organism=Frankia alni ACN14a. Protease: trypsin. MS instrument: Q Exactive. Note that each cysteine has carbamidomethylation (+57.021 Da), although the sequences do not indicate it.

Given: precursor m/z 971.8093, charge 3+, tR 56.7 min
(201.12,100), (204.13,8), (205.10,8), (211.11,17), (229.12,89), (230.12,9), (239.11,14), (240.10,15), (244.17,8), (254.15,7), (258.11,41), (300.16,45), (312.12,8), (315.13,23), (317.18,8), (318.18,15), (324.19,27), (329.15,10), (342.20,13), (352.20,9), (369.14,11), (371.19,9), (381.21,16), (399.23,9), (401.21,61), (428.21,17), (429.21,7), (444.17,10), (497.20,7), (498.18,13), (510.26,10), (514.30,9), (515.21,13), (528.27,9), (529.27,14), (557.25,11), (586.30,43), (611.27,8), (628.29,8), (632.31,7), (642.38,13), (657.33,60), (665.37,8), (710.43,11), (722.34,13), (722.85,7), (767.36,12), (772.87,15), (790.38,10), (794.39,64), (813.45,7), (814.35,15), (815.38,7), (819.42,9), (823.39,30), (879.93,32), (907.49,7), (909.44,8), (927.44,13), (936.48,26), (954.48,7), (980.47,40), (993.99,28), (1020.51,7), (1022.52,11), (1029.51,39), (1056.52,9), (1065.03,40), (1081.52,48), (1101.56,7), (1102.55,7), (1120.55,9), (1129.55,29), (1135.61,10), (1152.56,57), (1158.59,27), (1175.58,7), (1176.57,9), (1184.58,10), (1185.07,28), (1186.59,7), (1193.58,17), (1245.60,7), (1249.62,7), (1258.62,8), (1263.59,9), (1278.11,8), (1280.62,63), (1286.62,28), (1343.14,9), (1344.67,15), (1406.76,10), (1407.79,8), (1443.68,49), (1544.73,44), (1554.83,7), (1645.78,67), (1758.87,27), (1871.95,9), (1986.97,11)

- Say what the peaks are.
  401.21 [y3]; 529.27 [y4]; 586.30 [y5]; 657.33 [y6]; 794.39 [y7]; 980.47 [y8]; 1081.52 [y9]; 1152.56 [y10]; 1280.62 [y11]; 1443.68 [y12]; 722.34 [y12^2]; 1544.73 [y13]; 772.87 [y13^2]; 1645.78 [y14]; 823.39 [y14^2]; 1758.87 [y15]; 879.93 [y15^2]; 1871.95 [y16]; 936.48 [y16^2]; 1986.97 [y17]; 993.99 [y17^2]; 1029.51 [y18^2]; 1065.03 [y19^2]; 1129.55 [y20^2]; 1193.58 [y21^2]; 1286.62 [y23^2]; 229.12 [b2]; 342.20 [b3]; 399.23 [b4]; 528.27 [b5]; 927.44 [b9]; 1263.59 [y11-17]; 1056.52 [y19-17^2]; 1185.07 [y21-17^2]; 211.11 [b2-18]; 324.19 [b3-18]; 381.21 [b4-18]; 510.26 [b5-18]; 767.36 [b7-18]; 909.44 [b9-18]; 201.12 [a2]; 240.10 [internal EQ-18]; 258.11 [internal EQ]; 300.16 [internal LGE]; 315.13 [internal GEQ]; 329.15 [internal QEA]; 371.19 [internal AADL]; 428.21 [internal LGEQ]; 230.12 [b2+i]

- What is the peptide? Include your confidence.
  EVLGEQEAADLLTTYQATWHAGQPER
Conf.: 99%

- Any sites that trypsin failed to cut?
  No missed sites.

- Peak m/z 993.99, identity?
  m/z 993.99 is due to y17^2, that is, the last 17 residues (DLLTTYQATWHAGQPER), charge 2+.

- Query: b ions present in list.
  b2, b3, b4, b5 and b9.